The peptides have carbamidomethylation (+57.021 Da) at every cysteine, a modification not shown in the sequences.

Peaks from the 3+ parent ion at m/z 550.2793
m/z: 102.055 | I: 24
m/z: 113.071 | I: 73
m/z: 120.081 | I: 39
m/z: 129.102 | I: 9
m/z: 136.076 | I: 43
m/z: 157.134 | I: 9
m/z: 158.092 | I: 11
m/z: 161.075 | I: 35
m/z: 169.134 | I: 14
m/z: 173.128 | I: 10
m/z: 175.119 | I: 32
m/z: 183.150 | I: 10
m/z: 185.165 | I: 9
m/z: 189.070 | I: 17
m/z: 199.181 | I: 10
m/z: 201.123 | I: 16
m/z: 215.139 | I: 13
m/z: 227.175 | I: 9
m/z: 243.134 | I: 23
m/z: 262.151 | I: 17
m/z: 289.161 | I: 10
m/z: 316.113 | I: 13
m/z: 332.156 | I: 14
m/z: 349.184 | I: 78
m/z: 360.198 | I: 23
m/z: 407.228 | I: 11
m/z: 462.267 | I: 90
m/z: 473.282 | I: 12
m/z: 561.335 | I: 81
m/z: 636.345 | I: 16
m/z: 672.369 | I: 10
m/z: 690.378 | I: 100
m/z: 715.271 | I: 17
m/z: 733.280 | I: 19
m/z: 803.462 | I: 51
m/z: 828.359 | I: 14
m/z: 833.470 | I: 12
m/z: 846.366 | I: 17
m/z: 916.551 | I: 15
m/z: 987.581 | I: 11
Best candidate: GMGTDEAAIIEVLSSR (secure, 99%)
PTMs: none
Calculated mass: 1647.8138 Da
Intensity explained: 72%
Bond coverage: 10 of 15
From protein: Annexin A13 (Anxa13, Q99JG3)
Protein's organism: Mus musculus
Annotated peaks: 102.055 (imm. E), 158.092 (y1-NH3+), 161.075 (a2+), 173.128 (internal LS-CO), 175.119 (y1+), 189.070 (b2+), 199.181 (internal II-CO), 201.123 (internal LS), 215.139 (internal IE-CO), 227.175 (internal II), 243.134 (internal IE), 262.151 (y2+), 316.113 (internal DEA), 332.156 (y3-NH3+), 349.184 (y3+), 462.267 (y4+), 561.335 (y5+), 672.369 (y6-H2O+), 690.378 (y6+), 715.271 (b8-H2O+), 733.280 (b8+), 803.462 (y7+), 828.359 (b9-H2O+), 846.366 (b9+), 916.551 (y8+), 987.581 (y9+)

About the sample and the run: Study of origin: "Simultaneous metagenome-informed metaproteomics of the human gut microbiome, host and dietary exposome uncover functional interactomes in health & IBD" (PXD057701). Organisms in this study: Homo sapiens and Mus musculus. Protein digestion was performed with trypsin. MS2 fragmentation method: HCD.